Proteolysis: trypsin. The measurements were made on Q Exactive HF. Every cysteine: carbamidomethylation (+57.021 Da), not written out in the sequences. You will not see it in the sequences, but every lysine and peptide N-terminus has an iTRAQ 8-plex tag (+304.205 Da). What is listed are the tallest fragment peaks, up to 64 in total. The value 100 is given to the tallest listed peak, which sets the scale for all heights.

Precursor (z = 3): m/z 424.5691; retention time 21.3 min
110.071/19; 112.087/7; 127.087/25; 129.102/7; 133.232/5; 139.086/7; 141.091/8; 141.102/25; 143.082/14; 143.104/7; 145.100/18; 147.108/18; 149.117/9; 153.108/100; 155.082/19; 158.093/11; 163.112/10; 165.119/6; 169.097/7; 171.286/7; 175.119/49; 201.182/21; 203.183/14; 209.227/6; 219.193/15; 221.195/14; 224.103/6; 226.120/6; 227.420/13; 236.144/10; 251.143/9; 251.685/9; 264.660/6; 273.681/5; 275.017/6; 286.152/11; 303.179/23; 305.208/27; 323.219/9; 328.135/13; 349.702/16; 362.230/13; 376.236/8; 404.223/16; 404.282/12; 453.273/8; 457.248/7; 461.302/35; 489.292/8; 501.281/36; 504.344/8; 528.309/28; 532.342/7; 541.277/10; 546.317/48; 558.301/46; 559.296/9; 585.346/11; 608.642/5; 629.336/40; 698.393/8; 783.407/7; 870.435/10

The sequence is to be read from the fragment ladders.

The precursor has m/z 424.5691 and charge 3+, which gives a neutral mass of 1270.685 Da.

y fragments, read from the C-terminus, starting with one water and one proton (19.018):
y1 175.119: +156.101 = R
y(n) 303.179: +128.060 = a gap, perhaps Q, or A + G
y(n) 404.223: +101.044 = T
y(n) 501.281: +97.058 = P
y(n) 558.301: +57.020 = G
y(n) 629.336: +71.035 = A
y(n) 783.407: +154.071 = a gap, perhaps G + P
y(n) 870.435: +87.028 = S
MH+ minus the last y ion: 401.26 = P with the terminal +304.21

From the N-terminus, the b series, with one proton (1.007) as its origin:
b2 489.292: +488.285 = a gap, perhaps P + S, after taking off the terminal +304.21
b3 546.317: +57.025 = G

Joining the ladders at b 546.317 and y 629.336: 97.05 = P

Result: PSGPAGPT[gap 128.060]R, incomplete where a mass is shown.

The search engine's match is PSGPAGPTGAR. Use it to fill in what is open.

Gap 128.060 -> GA (128.059)
The whole peptide comes to 1270.694 Da, against 1270.685 measured.

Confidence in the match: almost certain, 99%
Fragment assignments: 112.09 R-NH3 immonium; 158.09 y1-NH3; 175.12 y1; 226.12 GPA internal; 251.14 y5(2+); 286.15 y3-NH3; 303.18 y3; 404.22 y4; 461.30 a2; 489.29 b2; 501.28 y5; 528.31 b3-H2O; 541.28 y6-NH3; 546.32 b3; 558.30 y6; 629.34 y7; 783.41 y9; 870.44 y10